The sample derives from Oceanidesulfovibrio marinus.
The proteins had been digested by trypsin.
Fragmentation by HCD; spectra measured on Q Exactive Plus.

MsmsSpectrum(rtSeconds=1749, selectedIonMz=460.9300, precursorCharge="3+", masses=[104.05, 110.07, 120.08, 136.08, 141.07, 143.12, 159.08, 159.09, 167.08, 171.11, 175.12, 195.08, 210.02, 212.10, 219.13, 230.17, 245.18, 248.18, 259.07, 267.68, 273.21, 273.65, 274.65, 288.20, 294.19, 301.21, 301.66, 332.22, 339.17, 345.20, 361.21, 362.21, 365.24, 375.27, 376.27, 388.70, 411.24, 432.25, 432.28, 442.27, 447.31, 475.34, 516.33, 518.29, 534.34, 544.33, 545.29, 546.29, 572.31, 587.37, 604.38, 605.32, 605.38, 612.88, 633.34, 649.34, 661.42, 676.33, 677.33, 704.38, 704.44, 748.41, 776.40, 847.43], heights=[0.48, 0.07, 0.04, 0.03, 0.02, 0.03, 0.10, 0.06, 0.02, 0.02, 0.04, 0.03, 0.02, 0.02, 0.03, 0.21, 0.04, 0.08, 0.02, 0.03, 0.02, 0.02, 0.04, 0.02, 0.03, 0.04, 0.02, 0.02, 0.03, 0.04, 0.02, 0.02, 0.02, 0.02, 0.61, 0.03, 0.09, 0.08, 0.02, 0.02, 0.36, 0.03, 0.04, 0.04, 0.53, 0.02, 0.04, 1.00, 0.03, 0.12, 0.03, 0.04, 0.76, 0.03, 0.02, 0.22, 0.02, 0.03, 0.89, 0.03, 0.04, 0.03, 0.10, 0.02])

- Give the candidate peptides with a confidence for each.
  [+229.1629]-AMNMVASAK[+229.1629]
Estimated probability: 99%

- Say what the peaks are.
  - 104.05: imm M
- 141.07: int AS-H2O
- 143.12: int VA-CO
- 159.08: int AS
- 171.11: int VA
- 230.17: tag ion
- 267.68: y3^2
- 273.21: a1
- 294.19: y4-H2O^2
- 301.21: b1
- 376.27: y1
- 432.25: b2
- 447.31: y2
- 516.33: y3-H2O
- 518.29: a3
- 534.34: y3
- 546.29: b3
- 587.37: y4-H2O
- 605.38: y4
- 649.34: a4
- 677.33: b4
- 748.41: a5
- 776.40: b5
- 847.43: b6